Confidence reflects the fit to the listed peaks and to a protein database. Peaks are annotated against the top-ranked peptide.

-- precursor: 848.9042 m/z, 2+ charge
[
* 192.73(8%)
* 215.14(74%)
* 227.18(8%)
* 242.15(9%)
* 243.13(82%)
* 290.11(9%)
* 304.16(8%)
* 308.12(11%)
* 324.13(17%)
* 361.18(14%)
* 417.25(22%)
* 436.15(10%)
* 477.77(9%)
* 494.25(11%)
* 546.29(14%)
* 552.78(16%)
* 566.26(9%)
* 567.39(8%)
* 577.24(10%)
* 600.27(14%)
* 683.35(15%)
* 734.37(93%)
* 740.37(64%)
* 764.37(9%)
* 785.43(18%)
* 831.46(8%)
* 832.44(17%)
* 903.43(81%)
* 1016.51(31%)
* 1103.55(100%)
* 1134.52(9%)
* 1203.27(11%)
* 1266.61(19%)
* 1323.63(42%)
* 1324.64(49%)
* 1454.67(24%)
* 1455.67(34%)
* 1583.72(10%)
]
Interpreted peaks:
215.14 a2+
243.13 b2+
290.11 int. GYS-H2O
304.16 y2+
308.12 int. GYS
324.13 int. GHE
417.25 y3+
546.29 y4+
683.35 y5+
740.37 y6+
903.43 y7+
1016.51 y8+
1103.55 y9+
1266.61 y10+
1323.63 y11+
1324.64 y11+ M+1
1454.67 y12+
1455.67 y12+ M+1
1583.72 y13+
Candidates, best first:
* LEMGYSLYGHEIER - 99%
Monoisotopic mass: 1695.7927 Da
Precursor mass error: +0.7 ppm
Matched intensity: 71%
Protein match: Aminomethyltransferase (gcvT, Q8KBJ9)
Location: 234-247
Species: Chlorobaculum tepidum
Residues the ladder does not order: E13-R14

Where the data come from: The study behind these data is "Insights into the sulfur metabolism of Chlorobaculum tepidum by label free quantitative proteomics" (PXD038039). organism=Chlorobaculum tepidum TLS. Conditions of this sample: material: whole cell lysate; time: 20 hours post incubation. For digestion, trypsin was used. Fragmentation | HCD.